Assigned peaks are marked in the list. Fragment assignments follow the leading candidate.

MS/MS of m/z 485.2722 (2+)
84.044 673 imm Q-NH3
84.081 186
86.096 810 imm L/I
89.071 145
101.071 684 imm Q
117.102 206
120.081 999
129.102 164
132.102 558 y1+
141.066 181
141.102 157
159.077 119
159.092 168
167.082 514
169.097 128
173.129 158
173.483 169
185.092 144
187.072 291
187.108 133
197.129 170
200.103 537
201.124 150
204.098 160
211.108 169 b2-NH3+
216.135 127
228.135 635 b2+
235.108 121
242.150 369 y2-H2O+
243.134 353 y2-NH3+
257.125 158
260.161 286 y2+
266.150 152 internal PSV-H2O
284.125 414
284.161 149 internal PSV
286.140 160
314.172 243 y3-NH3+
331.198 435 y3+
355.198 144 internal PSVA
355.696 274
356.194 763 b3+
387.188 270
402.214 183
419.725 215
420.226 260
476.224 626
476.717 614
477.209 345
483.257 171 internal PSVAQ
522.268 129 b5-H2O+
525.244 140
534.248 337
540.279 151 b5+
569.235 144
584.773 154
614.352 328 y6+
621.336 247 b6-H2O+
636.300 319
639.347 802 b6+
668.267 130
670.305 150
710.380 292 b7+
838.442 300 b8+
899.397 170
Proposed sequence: VQQPSVAQL, confident, 99%
Theoretical neutral mass: 968.5291 Da
Backbone bonds with an ion: 6 of 8
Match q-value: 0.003
From protein: Pre-mRNA-splicing regulator WTAP (WTAP, Q15007)
Location: 100-108
Observed mass: 968.530 Da

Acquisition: Species sampled: Homo sapiens. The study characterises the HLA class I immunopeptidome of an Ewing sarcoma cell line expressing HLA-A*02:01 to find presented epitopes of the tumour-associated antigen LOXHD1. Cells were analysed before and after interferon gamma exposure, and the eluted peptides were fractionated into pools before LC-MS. Experimental condition: run type: fraction series; strain: SK-N-MC expressing HLA-A*02:01; material: cells; health: Ewing sarcoma; treatment: interferon gamma; dose: 100 IU/mL; time: 24 h; extract: HLA class I peptides (bb7.2 immunoprecipitation); fraction: 5. Enzyme: none (no digestion step). Precursors were fragmented using HCD; instrument: Orbitrap Fusion.